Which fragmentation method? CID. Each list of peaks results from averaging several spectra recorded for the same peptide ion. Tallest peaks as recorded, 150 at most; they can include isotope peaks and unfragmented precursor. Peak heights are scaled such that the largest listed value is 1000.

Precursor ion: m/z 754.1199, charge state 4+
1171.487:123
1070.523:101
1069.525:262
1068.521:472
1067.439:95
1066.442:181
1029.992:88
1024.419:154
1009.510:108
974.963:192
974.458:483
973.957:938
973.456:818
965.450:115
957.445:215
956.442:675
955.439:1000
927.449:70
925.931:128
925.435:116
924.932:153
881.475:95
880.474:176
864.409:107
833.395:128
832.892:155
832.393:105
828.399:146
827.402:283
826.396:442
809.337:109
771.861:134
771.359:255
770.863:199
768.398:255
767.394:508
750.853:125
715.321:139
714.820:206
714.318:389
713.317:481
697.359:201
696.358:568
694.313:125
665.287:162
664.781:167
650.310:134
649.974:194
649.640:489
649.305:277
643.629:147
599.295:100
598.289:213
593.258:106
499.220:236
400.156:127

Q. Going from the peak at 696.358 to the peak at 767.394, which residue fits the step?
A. The gap is 71.036, which matches alanine (A), residue mass 71.037.

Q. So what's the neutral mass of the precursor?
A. The expression (m/z − 1.00728) × 4 evaluates to 3012.450 Da.

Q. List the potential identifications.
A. DFHVVDIELPGQYFTDQEIAPDHTVK, probability 0.99

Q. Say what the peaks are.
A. b(3) (400.156), b(4) (499.220), int. PGQYF (593.258), b(5) (598.289), b(5) iso1 (599.295), y(17)³⁺ (649.305), y(17)³⁺ iso1 (649.640), y(17)³⁺ iso2 (649.974), y(17)³⁺ iso3 (650.310), int. PGQYFT (694.313), y(6) (696.358), y(6) iso1 (697.359), b(6) (713.317), b(6) iso1 (714.318), b(6) iso2 (715.321), y(13)²⁺ (750.853), y(7) (767.394), y(7) iso1 (768.398), b(7) (826.396), b(7) iso1 (827.402), b(7) iso2 (828.399), y(14)²⁺ (832.393), y(14)²⁺ iso1 (832.892), y(14)²⁺ iso2 (833.395), y(8) (880.474), y(8) iso1 (881.475), y(16)²⁺ (924.932), y(16)²⁺ iso1 (925.435), y(16)²⁺ iso2 (925.931), a(8) (927.449), b(8) (955.439), b(8) iso1 (956.442), b(8) iso2 (957.445), y(17)²⁺ (973.456), y(17)²⁺ iso1 (973.957), y(17)²⁺ iso2 (974.458), y(17)²⁺ iso3 (974.963), y(9) (1009.510), y(18)²⁺ (1029.992), b(9) (1068.521), b(9) iso1 (1069.525), b(9) iso2 (1070.523)

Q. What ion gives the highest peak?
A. Ion b(8) is the peak at m/z 955.439: the first 8 residues (DFHVVDIE), charge 1+.

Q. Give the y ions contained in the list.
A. y6, y7, y8, y9, y13, y14, y16, y17 and y18.

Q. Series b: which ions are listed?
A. b3, b4, b5, b6, b7, b8 and b9.

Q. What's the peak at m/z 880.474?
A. That peak, m/z 880.474, is y(8): the last 8 residues (IAPDHTVK), charge 1+.